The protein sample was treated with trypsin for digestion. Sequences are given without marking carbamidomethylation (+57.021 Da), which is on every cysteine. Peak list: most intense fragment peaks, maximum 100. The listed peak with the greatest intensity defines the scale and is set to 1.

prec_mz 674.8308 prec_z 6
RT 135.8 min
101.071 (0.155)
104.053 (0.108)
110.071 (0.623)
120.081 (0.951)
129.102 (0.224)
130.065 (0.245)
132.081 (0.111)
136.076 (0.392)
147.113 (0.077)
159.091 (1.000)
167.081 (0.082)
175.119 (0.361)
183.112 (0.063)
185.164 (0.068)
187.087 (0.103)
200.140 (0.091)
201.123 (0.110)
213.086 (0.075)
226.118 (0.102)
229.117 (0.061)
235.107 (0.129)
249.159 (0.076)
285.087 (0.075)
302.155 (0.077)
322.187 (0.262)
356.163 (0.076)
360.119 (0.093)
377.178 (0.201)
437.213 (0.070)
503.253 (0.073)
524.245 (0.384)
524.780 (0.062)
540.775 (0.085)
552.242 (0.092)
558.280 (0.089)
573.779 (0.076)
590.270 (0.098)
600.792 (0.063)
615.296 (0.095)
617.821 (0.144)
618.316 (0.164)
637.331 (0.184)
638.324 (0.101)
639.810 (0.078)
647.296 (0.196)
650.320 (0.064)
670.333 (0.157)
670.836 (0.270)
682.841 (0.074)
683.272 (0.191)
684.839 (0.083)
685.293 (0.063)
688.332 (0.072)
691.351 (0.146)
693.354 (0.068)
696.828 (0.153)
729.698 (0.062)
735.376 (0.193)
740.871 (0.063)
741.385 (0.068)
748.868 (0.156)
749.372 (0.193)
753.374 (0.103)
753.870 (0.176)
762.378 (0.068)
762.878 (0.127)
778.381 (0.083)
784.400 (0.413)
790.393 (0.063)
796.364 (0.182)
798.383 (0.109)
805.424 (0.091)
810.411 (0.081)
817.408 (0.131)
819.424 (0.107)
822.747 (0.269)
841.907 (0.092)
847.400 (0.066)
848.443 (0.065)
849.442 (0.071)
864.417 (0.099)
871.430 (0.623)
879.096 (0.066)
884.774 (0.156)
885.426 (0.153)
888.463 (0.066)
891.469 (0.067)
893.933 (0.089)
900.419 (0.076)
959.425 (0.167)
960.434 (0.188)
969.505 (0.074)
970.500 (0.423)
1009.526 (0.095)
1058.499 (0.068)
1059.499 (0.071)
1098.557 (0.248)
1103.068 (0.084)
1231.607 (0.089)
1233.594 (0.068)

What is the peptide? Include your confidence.
NPQTHLKDPDM[Oxidation]VWDFWSLRPESLHQVSFLFSDR
ID confidence: near certain, 99%

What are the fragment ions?
159.09  W immonium
120.08  F immonium
110.07  H immonium
871.43  y7
970.50  y8
784.40  y6
524.25  y4
175.12  y1
822.75  y20+++
1098.56  y9
377.18  y3
647.30  b11++
735.38  y18+++
637.33  y5
618.32  y10++
884.77  y21+++
101.07  Q immonium
696.83  b12++
691.35  b6
235.11  SF internal
201.12  SL internal
104.05  M immonium
226.12  PQ internal
1009.53  y17++
360.12  PDM[Oxidation] internal
1231.61  b20-H2O++
540.78  y9-H2O++
573.78  b10++
213.09  DP internal
1233.59  y20++
1058.50  b26+++
847.40  b14++
183.11  SL-H2O internal